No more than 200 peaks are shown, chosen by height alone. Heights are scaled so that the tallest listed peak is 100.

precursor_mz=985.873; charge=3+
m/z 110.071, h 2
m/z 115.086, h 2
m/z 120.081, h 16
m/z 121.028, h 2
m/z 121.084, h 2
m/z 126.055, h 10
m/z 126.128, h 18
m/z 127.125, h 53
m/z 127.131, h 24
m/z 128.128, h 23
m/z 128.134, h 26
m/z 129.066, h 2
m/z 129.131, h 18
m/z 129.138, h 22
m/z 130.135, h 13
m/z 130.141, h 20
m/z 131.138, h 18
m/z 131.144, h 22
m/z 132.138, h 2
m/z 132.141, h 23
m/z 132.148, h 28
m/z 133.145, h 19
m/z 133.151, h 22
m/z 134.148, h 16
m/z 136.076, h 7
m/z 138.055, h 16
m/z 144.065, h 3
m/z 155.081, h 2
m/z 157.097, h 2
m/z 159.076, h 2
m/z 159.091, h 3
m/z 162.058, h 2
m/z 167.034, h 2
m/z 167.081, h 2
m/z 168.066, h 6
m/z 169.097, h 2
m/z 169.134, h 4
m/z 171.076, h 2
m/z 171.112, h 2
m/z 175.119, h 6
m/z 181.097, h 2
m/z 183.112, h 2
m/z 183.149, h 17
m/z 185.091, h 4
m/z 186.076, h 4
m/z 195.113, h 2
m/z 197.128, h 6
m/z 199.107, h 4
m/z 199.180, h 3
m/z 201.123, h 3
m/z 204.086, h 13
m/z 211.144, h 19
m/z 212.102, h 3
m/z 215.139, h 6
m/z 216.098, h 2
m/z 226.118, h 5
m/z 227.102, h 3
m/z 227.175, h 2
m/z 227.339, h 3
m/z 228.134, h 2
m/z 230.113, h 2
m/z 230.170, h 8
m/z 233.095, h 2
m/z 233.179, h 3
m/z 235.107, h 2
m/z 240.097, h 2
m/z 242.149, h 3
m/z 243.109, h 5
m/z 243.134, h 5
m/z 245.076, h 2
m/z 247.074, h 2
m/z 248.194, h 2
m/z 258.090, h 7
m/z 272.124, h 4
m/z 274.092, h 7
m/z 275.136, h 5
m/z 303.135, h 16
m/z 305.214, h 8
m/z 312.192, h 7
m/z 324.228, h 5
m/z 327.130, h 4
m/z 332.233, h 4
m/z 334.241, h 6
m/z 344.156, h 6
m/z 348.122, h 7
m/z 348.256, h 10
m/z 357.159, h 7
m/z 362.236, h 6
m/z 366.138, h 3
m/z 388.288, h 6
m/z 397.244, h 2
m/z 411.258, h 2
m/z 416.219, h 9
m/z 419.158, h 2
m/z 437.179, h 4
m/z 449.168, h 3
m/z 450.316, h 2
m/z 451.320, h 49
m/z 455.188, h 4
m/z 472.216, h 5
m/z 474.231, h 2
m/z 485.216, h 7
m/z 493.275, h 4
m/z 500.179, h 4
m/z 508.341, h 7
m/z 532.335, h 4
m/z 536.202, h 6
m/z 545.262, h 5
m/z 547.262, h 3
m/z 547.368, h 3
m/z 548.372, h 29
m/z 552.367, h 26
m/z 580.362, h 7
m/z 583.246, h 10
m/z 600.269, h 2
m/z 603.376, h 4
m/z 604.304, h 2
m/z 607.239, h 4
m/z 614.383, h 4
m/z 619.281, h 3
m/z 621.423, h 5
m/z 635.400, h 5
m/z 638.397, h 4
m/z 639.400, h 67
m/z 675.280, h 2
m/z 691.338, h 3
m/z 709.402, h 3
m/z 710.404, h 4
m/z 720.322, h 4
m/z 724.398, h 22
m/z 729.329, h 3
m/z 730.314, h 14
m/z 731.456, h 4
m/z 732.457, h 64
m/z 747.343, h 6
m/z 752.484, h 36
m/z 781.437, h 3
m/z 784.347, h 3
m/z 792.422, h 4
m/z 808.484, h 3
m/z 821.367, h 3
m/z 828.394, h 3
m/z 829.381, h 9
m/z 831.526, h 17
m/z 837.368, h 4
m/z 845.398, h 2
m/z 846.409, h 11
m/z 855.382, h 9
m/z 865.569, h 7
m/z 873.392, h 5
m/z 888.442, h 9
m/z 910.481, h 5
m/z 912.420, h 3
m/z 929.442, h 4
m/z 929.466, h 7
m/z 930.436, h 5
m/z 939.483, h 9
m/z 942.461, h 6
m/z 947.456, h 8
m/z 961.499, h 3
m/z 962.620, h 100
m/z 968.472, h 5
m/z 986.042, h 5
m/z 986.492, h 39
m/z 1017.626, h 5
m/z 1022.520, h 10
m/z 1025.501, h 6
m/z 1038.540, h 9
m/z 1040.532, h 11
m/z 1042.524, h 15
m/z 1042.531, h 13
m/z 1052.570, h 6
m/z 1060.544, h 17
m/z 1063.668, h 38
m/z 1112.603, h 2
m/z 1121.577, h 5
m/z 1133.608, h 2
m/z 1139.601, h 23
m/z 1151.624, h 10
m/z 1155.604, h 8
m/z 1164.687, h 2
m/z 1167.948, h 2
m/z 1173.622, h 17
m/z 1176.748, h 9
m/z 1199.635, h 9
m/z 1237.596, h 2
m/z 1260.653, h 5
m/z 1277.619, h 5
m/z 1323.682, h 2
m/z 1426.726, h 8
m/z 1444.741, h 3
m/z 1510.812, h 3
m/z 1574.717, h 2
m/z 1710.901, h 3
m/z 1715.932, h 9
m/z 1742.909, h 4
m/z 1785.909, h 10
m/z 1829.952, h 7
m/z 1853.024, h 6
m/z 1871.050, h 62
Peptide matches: {"QNTQQFVTLISTTMDAITPLISTK(tmtpro)": "very strong"}
Modified residues: a TMTpro tag on K24
Explained intensity: 55%
Cleavages seen: 18 of 23
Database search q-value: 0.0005
Observed mass: 2954.597 Da
Order not shown by the fragments: Q1-N2, T12-A16
Fragment annotation:
mz,ion
120.081,Imm-F
121.084,Imm-F isotope
126.128,tag reporter
127.125,tag reporter
127.131,tag reporter
128.128,tag reporter
128.134,tag reporter
129.131,tag reporter
129.138,tag reporter
130.135,tag reporter
130.141,tag reporter
131.138,tag reporter
131.144,tag reporter
132.138,tag reporter
132.141,tag reporter
132.148,tag reporter
133.145,tag reporter
133.151,tag reporter
134.148,tag reporter
171.112,internal TP-CO
181.097,internal TP-H2O
183.112,internal VT-H2O
183.149,internal PL-CO
197.128,internal TL-H2O
199.107,internal TP
199.180,internal LI-CO
201.123,internal VT
211.144,internal PL
212.102,internal TQ-H2O
215.139,internal TL
216.098,internal NT
227.175,internal LI
230.113,internal TQ
233.095,internal TM
243.109,b2+
247.074,internal MD
305.214,tag ion
312.192,internal ITP
324.228,internal PLI
327.130,b3-NH3+
344.156,b3+
348.122,internal TMD
411.258,internal PLIS
419.158,internal TMDA
449.168,internal TTMD
451.320,y1+
455.188,b4-NH3+
472.216,b4+
532.335,y7++
552.367,y2+
580.362,y8-NH3++
583.246,b5-NH3+
600.269,b5+
639.400,y3+
729.329,b6-H2O+
730.314,b6-NH3+
747.343,b6+
752.484,y4+
828.394,b7-H2O+
829.381,b7-NH3+
846.409,b7+
865.569,y5+
929.442,b8-H2O+
930.436,b8-NH3+
947.456,b8+
962.620,y6+
1042.531,b9-H2O+
1060.544,b9+
1063.668,y7+
1155.604,b10-H2O+
1173.622,b10+
1176.748,y8+
1260.653,b11+
1444.741,b13-H2O+

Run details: Organism: Rattus norvegicus. Sample details: material: hippocampus; time: young adult (8 weeks old at start); tmt mix: ethanol gavage and water gavage rats; fraction: 18. Digestion was done with trypsin. The peptides were measured on Q Exactive HF.